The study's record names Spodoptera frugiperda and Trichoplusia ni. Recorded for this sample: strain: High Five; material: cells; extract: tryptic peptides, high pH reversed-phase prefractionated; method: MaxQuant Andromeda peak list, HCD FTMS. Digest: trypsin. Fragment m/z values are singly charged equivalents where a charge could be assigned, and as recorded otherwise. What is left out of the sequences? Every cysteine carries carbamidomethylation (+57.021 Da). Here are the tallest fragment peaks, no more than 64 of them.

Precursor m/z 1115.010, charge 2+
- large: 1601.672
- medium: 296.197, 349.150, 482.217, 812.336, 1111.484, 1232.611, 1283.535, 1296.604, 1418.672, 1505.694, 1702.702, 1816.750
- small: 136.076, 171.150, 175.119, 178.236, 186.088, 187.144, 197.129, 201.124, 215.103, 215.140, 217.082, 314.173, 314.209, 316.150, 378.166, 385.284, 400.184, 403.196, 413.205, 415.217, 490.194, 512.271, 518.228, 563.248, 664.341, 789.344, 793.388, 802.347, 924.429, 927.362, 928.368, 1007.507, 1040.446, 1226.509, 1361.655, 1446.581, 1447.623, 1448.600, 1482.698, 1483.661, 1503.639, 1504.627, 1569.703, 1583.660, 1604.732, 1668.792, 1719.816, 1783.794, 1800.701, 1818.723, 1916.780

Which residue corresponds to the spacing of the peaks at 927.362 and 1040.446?
The spacing of 113.084 matches leucine or isoleucine (L/I), whose residue mass is 113.084.

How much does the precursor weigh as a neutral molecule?
The value is 2228.005 Da, the product of (m/z − 1.00728) and 2.

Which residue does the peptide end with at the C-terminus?
Arginine, i.e. R.

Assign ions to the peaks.
y1 +R: 175.119
y3 +CF: 482.217
y6 +NTD: 812.336
y7 +D: 927.362
y8 +I: 1040.446
y9 +A: 1111.484
y10 +D: 1226.509
y11 +G: 1283.535
y12 +Y: 1446.581
y13 +G: 1503.639
y16 +DTP: 1816.750
b2 +LT: 215.140
b3 +V: 314.209
y14-NH3: 1583.660
b2-H2O: 197.129
b3-H2O: 296.197
a2: 187.144
VVD internal: 314.173
VDT internal: 316.150
VDTP internal: 413.205
TVVD internal: 415.217
PGYGD internal: 490.194
imm. Y: 136.076

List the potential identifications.
LTVVDTPGYGDAIDNTDCFR (prob. 0.99)

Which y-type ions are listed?
y1, y3, y6, y7, y8, y9, y10, y11, y12, y13 and y16.

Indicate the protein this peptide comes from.
Septin (LOC118274565, A0A9R0EP33, Spodoptera frugiperda), residues 104 to 123 (other genes whose proteins hold it: 2).

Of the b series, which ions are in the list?
b2 and b3.

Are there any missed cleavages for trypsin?
None were missed.